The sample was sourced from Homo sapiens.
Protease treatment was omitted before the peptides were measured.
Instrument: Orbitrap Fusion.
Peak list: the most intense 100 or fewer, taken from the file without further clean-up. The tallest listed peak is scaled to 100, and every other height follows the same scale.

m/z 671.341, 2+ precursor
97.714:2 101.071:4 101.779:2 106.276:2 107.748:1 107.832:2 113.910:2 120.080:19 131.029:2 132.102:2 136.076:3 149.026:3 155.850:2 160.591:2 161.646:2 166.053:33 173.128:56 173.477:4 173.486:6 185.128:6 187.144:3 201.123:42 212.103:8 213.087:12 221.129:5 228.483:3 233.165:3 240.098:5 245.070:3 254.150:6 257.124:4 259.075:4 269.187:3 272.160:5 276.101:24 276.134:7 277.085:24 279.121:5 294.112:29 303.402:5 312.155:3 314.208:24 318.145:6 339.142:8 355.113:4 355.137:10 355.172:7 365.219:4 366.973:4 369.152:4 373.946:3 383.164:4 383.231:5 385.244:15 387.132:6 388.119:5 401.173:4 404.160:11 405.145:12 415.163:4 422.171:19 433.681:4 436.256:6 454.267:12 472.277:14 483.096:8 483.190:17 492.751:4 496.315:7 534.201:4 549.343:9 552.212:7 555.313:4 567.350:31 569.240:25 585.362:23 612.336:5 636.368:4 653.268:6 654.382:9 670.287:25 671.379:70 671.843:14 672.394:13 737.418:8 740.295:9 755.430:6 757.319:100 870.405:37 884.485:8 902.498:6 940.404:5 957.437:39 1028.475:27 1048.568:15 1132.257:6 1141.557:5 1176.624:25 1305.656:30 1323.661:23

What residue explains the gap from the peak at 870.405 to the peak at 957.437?
The peaks are 87.032 apart, matching serine (S) with residue mass 87.032.

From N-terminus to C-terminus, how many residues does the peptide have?
It contains 12 residues.

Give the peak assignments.
166.053 y1 | 294.112 y2 | 422.171 y3 | 569.240 y4 | 757.319 y6 | 870.405 y7 | 957.437 y8 | 1028.475 y9 | 1141.557 y10 | 201.123 b2 | 314.208 b3 | 385.244 b4 | 472.277 b5 | 585.362 b6 | 1048.568 b10 | 1176.624 b11 | 276.101 y2-H2O | 277.085 y2-NH3 | 404.160 y3-H2O | 405.145 y3-NH3 | 552.212 y4-NH3 | 740.295 y6-NH3 | 940.404 y8-NH3 | 454.267 b5-H2O | 567.350 b6-H2O | 654.382 b7-H2O | 755.430 b8-H2O | 902.498 b9-H2O | 173.128 a2 | 185.128 int(LA) | 254.150 int(LAS-H2O) | 257.124 int(QQ) | 272.160 int(LAS) | 276.134 int(FQ) | 101.071 imm Q | 120.080 imm F

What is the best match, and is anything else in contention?
SILASLSTFQQM[Oxidation]
Confidence in the match: 99%

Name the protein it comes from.
Actin, cytoplasmic 2 (ACTG1, P63261), residues 344 to 355 (shared; other genes: 11).

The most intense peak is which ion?
m/z 757.319 is y6: the last 6 residues (STFQQM), charge 1+.

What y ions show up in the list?
y1, y2, y3, y4, y6, y7, y8, y9 and y10.

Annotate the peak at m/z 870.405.
m/z 870.405 represents y7, namely the last 7 residues (LSTFQQM), charge 1+.